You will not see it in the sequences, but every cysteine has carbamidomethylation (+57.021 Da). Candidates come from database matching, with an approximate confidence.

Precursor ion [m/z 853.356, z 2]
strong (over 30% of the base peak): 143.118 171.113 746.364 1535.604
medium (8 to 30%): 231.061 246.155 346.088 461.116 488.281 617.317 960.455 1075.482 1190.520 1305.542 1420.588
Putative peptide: AVDDDDDDVEEELAR [secure]
Chemical formula: C67H104N18O34; Cleavages seen: 10 of 14; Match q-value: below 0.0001; Species: Caulobacter vibrioides; Observed mass: 1704.697 Da; Order not fixed by the main ion series: A1-V2, D8-V9, E12-L13, A14-R15
Explained peaks: a(2) at 143.118; b(2) at 171.113; int(DD) at 231.061; y(2) at 246.155; int(DDD) at 346.088; int(DDDD) at 461.116; y(4) at 488.281; y(5) at 617.317; y(6) at 746.364; y(8) at 960.455; y(9) at 1075.482; y(10) at 1190.520; y(11) at 1305.542; y(12) at 1420.588; y(13) at 1535.604

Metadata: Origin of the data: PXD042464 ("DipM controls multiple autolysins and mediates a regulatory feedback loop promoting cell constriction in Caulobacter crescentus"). The sample derives from Caulobacter vibrioides. Protease for the digest: trypsin. Mass spectrometer: Q Exactive Plus. Fragmentation method: HCD.